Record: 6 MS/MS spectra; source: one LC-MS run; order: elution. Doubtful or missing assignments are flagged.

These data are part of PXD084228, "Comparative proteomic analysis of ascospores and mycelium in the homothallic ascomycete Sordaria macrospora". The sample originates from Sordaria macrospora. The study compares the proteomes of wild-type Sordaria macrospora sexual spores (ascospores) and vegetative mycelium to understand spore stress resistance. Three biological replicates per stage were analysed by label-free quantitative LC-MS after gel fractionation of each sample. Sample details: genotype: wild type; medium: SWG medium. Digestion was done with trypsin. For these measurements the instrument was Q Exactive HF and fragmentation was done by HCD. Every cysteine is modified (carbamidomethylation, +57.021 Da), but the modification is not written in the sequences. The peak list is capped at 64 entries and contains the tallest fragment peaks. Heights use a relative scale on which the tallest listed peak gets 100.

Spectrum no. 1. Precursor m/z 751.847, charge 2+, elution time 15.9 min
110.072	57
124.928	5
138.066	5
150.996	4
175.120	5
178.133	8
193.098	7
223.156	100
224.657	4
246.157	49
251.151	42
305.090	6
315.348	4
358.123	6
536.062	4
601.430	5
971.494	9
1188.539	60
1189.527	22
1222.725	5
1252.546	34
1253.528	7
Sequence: HIGCAM[Oxidation]SGLQADAR 60%; anything else 40%
Identified fragments:
110.072	57	imm(H)
124.928	5	?
138.066	5	?
150.996	4	?
175.120	5	y1
178.133	8	?
193.098	7	?
223.156	100	a2
224.657	4	?
246.157	49	y2
251.151	42	b2
305.090	6	?
315.348	4	?
358.123	6	?
536.062	4	?
601.430	5	?
971.494	9	y10-CH4SO
1188.539	60	y12-CH4SO
1189.527	22	?
1222.725	5	?
1252.546	34	y12
1253.528	7	?

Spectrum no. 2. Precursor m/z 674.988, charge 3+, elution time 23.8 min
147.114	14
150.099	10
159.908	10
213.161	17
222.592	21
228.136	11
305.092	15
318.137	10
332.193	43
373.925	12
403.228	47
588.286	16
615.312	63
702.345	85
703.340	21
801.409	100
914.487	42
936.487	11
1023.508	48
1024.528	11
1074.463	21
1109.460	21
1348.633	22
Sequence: ENYKAEDCVIVSPDAGGAK 90%
Modified residues: only the fixed ones; Matched intensity: 67%
Identified fragments:
147.114	14	y1
150.099	10	?
159.908	10	?
213.161	17	internal VI
222.592	21	?
228.136	11	?
305.092	15	?
318.137	10	?
332.193	43	y4
373.925	12	?
403.228	47	y5
588.286	16	b5-H2O
615.312	63	y7
702.345	85	y8
703.340	21	?
801.409	100	y9
914.487	42	y10
936.487	11	?
1023.508	48	?
1024.528	11	?
1074.463	21	?
1109.460	21	b9
1348.633	22	?

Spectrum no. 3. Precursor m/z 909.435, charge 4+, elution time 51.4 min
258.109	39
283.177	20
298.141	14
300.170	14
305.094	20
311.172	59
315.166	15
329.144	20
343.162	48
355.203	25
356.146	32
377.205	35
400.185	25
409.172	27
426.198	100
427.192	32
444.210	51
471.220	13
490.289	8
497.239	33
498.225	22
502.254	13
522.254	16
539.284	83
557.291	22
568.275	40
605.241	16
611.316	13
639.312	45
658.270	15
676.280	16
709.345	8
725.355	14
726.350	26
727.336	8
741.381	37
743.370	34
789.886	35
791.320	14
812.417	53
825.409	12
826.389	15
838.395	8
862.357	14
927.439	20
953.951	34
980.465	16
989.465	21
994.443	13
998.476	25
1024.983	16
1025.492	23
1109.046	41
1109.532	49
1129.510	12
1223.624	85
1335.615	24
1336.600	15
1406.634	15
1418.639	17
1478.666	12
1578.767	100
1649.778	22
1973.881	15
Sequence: DNLTLWTSSEAEAPAAAGEAAPEEPKADAPAAEEPK 90%
Modified residues: none; Matched intensity: 69%
Identified fragments:
258.109	39	internal AGE
283.177	20	?
298.141	14	internal EAP
300.170	14	internal LW
305.094	20	?
311.172	59	internal APAA
315.166	15	a3
329.144	20	internal AAGE
343.162	48	b3
355.203	25	y3-H2O
356.146	32	internal PEE
377.205	35	?
400.185	25	?
409.172	27	?
426.198	100	b4-H2O
427.192	32	?
444.210	51	b4
471.220	13	?
490.289	8	?
497.239	33	?
498.225	22	?
502.254	13	y4
522.254	16	?
539.284	83	b5-H2O
557.291	22	b5
568.275	40	?
605.241	16	?
611.316	13	?
639.312	45	?
658.270	15	?
676.280	16	?
709.345	8	?
725.355	14	b6-H2O
726.350	26	b6-NH3
727.336	8	?
741.381	37	y7
743.370	34	b6
789.886	35	y15 2+
791.320	14	?
812.417	53	y8
825.409	12	y16 2+
826.389	15	?
838.395	8	?
862.357	14	?
927.439	20	y9
953.951	34	y19 2+
980.465	16	y10-H2O
989.465	21	y20 2+
994.443	13	?
998.476	25	y10
1024.983	16	y21 2+
1025.492	23	y21 2+ M+1
1109.046	41	y23 2+
1109.532	49	y11-NH3
1129.510	12	b10-H2O
1223.624	85	y12
1335.615	24	?
1336.600	15	?
1406.634	15	?
1418.639	17	b13
1478.666	12	?
1578.767	100	y15
1649.778	22	y16
1973.881	15	?

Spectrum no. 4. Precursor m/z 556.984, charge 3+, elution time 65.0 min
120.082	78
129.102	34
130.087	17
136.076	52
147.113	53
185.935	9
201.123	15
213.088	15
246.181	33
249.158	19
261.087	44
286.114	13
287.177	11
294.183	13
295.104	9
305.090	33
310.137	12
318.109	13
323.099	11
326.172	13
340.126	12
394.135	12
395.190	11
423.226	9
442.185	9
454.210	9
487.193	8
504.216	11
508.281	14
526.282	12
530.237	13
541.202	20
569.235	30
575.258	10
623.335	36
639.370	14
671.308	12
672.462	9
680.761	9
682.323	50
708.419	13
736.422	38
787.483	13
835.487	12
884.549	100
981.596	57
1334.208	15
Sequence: FANNGALPPDLSLIVK 99%
Modified residues: none; Matched intensity: 50%
Identified fragments:
120.082	78	imm(F)
129.102	34	y1-H2O
130.087	17	y1-NH3
136.076	52	?
147.113	53	y1
185.935	9	?
201.123	15	?
213.088	15	?
246.181	33	y2
249.158	19	?
261.087	44	?
286.114	13	internal NNG
287.177	11	?
294.183	13	?
295.104	9	?
305.090	33	?
310.137	12	internal PPD
318.109	13	?
323.099	11	?
326.172	13	internal PDL
340.126	12	?
394.135	12	?
395.190	11	?
423.226	9	internal LPPD
442.185	9	?
454.210	9	?
487.193	8	b5-NH3
504.216	11	b5
508.281	14	?
526.282	12	?
530.237	13	?
541.202	20	?
569.235	30	?
575.258	10	b6
623.335	36	internal PPDLSL
639.370	14	internal PDLSLI
671.308	12	b7-NH3
672.462	9	y6
680.761	9	?
682.323	50	?
708.419	13	?
736.422	38	?
787.483	13	y7
835.487	12	?
884.549	100	y8
981.596	57	y9
1334.208	15	?

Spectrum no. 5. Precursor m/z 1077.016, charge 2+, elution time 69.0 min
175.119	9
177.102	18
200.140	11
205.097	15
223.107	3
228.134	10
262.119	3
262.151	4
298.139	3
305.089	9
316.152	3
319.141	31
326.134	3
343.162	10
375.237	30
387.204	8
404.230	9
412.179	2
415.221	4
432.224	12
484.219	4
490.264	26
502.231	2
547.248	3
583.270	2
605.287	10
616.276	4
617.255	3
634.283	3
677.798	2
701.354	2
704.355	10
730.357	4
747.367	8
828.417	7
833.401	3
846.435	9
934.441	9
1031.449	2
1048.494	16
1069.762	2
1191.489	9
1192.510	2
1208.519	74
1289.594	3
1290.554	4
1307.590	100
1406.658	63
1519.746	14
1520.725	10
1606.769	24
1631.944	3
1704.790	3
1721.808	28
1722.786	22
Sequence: GFNIDSLVVCNTEVDDLSR 99%
Modified residues: only the fixed ones; Matched intensity: 88%
Identified fragments:
175.119	9	y1
177.102	18	a2
200.140	11	internal NI-CO
205.097	15	b2
223.107	3	?
228.134	10	internal NI
262.119	3	internal FN
262.151	4	y2
298.139	3	internal IDS-H2O
305.089	9	?
316.152	3	internal IDS
319.141	31	b3
326.134	3	?
343.162	10	internal NID
375.237	30	y3
387.204	8	?
404.230	9	a4
412.179	2	?
415.221	4	internal DSLV
432.224	12	b4
484.219	4	?
490.264	26	y4
502.231	2	?
547.248	3	b5
583.270	2	?
605.287	10	y5
616.276	4	b6-H2O
617.255	3	b6-NH3
634.283	3	b6
677.798	2	?
701.354	2	?
704.355	10	y6
730.357	4	?
747.367	8	b7
828.417	7	b8-H2O
833.401	3	y7
846.435	9	b8
934.441	9	y8
1031.449	2	?
1048.494	16	y9
1069.762	2	?
1191.489	9	y10-NH3
1192.510	2	?
1208.519	74	y10
1289.594	3	y11-H2O
1290.554	4	y11-NH3
1307.590	100	y11
1406.658	63	y12
1519.746	14	y13
1520.725	10	?
1606.769	24	y14
1631.944	3	?
1704.790	3	y15-NH3
1721.808	28	y15
1722.786	22	?

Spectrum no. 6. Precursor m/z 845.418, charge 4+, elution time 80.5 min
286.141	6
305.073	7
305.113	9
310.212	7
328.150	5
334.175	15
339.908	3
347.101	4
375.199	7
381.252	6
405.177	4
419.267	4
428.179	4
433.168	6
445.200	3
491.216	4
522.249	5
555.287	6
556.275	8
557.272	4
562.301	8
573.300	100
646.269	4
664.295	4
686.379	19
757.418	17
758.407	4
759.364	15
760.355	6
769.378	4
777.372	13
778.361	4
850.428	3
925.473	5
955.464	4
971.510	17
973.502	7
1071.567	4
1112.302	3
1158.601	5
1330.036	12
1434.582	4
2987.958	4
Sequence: EASYVNIPVIALCDADSPTEYVDVAIPTNNK 90%
Modified residues: only the fixed ones; Matched intensity: 67%
Identified fragments:
286.141	6	internal SPT
305.073	7	?
305.113	9	?
310.212	7	internal IPV
328.150	5	internal PTE
334.175	15	?
339.908	3	?
347.101	4	internal CDA
375.199	7	y3
381.252	6	internal PVIA
405.177	4	?
419.267	4	?
428.179	4	?
433.168	6	b4-H2O
445.200	3	?
491.216	4	internal PTEY
522.249	5	?
555.287	6	y5-H2O
556.275	8	y5-NH3
557.272	4	?
562.301	8	?
573.300	100	y5
646.269	4	?
664.295	4	b6
686.379	19	y6
757.418	17	y7
758.407	4	?
759.364	15	b7-H2O
760.355	6	b7-NH3
769.378	4	?
777.372	13	b7
778.361	4	?
850.428	3	?
925.473	5	?
955.464	4	?
971.510	17	y9
973.502	7	b9
1071.567	4	?
1112.302	3	?
1158.601	5	?
1330.036	12	?
1434.582	4	?
2987.958	4	?